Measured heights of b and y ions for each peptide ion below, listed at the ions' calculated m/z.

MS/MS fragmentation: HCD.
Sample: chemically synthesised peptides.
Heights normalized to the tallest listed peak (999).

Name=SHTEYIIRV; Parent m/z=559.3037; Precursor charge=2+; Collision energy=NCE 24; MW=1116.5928
         质荷比         相对强度           归属
--------------------------------------
     225.098          889           b2
     274.187           50           y2
     326.146          150           b3
     387.271           40           y3
     455.188           90           b4
     500.355           70           y4
     500.764          240         b8++
     515.788          170         y8++
     618.252           30           b5
     663.419          170           y5
     731.336           50           b6
     792.461          270           y6
     844.420           30           b7
     893.509          999           y7
//

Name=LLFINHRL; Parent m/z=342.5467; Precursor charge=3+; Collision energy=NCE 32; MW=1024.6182
         质荷比         相对强度           归属
--------------------------------------
     213.135           30         y3++
     227.175           40           b2
     270.156           80         y4++
     288.203          100           y2
     326.698           80         y5++
     400.232           40         y6++
     425.262          210           y3
     539.305          999           y4
     652.389          529           y5
     799.457          150           y6
//

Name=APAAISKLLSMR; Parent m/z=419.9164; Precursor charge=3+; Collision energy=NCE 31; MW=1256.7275
         质荷比         相对强度           归属
--------------------------------------
     169.097          461           b2
     175.119          461           y1
     240.134          450           b3
     253.641           55         y4++
     306.159           66           y2
     310.183           55         y5++
     311.171           33           b4
     374.231           77         y6++
     393.191          669           y3
     417.747          274         y7++
     474.289          340         y8++
     476.795          505        b10++
     506.276          999           y4
     509.808          669         y9++
     545.326          955        y10++
     593.852          362        y11++
     619.360          725           y5
     639.382           55           b7
     747.455          219           y6
     834.487          593           y7
     947.571           77           y8
    1018.608           44           y9
//